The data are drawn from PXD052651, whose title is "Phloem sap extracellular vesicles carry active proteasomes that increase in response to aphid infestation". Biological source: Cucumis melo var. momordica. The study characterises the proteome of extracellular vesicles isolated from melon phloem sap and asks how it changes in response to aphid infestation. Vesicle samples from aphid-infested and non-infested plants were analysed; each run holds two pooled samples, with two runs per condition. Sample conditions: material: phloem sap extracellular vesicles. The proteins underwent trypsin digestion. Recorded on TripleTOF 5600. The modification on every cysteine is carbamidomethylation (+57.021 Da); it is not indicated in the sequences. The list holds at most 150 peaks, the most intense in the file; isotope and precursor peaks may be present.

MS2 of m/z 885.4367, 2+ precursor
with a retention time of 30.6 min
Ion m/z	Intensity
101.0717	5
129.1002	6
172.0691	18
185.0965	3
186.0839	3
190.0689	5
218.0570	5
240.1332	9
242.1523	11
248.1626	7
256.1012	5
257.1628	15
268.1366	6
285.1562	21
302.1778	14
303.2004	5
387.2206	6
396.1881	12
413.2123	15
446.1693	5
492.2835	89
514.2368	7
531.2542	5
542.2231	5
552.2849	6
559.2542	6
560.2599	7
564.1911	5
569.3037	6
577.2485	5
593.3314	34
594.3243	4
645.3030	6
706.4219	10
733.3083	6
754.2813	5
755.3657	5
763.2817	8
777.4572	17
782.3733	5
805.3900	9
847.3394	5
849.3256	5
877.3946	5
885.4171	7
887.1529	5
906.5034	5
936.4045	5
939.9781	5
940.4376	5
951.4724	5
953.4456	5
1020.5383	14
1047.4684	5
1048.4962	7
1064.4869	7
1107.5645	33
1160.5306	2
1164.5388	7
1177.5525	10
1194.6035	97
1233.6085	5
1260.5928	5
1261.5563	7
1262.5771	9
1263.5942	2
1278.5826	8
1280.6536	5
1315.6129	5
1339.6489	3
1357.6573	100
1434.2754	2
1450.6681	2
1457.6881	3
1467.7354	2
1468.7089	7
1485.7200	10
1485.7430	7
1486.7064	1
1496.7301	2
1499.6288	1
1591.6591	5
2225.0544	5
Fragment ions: y2 +TK (248.16), y4 +PF (492.28), y5 +T (593.33), y6 +L (706.42), y7 +A (777.46), y9 +DQ (1020.54), y10 +S (1107.56), y11 +S (1194.60), y12 +Y (1357.66), y13 +Q (1485.72), b2 +GN (172.07), b3 +L (285.16), b4 +Q (413.21), b10 (1064.49), b11 +L (1177.55), b12 +T (1278.58), y12-H2O (1339.65), y13-H2O (1467.74), y13-NH3 (1468.71), b4-NH3 (396.19), b5-NH3 (559.25), b6-H2O (645.30), b7-NH3 (733.31), b11-NH3 (1160.53), b12-H2O (1260.59), b12-NH3 (1261.56), a3 (257.16), int LQ (242.15), Q immonium (101.07)
Possible identities:
- GNLQYSSDQALTPFTK - near certain
PTMs: none
Chemical formula: C78H120N20O27
Precursor error: -2.4 ppm
Bond coverage: 11 of 15
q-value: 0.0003
Protein: Agglutinin domain-containing protein (E5676_scaffold266G001160, A0A5D3DLV4)
Species: Cucumis melo
Neutral mass: 1768.859 Da
Order not fixed by the main ion series: G1-N2, D8-Q9, P13-F14, T15-K16